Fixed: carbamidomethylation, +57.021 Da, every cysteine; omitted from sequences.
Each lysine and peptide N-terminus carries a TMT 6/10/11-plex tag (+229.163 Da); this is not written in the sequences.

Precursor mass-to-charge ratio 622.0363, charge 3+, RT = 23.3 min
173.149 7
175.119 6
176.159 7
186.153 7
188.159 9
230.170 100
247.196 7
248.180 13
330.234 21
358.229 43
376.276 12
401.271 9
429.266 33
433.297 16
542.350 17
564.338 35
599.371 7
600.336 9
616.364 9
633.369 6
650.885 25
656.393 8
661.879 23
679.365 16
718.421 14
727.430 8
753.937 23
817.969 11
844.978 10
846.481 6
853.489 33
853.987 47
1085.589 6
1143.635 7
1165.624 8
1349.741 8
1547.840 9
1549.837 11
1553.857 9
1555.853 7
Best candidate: QALGGATKDMGK (near certain, 99%)
Formula: C72[13C]12H145N18[15N]3O23S
Precursor mass error: +0.8 ppm
Share of listed intensity explained: 64%
Residues the ladder does not order: T7-K8
Matched peaks: y1 = 376.28, y2 = 433.30, y3 = 564.34, y4 = 679.37, y8^2 = 633.37, y9^2 = 661.88, y10^2 = 718.42, y11^2 = 753.94, b1 = 358.23, b2 = 429.27, b3 = 542.35, b4 = 599.37, b5 = 656.39, b6 = 727.43, b9^2 = 650.89, a1 = 330.23, a2 = 401.27, p-NH3^3 = 616.36, cleaved tag = 230.17

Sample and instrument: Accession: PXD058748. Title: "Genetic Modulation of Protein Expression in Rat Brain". Sampled organism(s): Rattus norvegicus. The sample: material: whole brain. Enzymatic digestion was performed using trypsin. The peptide ions were fragmented by HCD; the mass spectrometer was Orbitrap Fusion.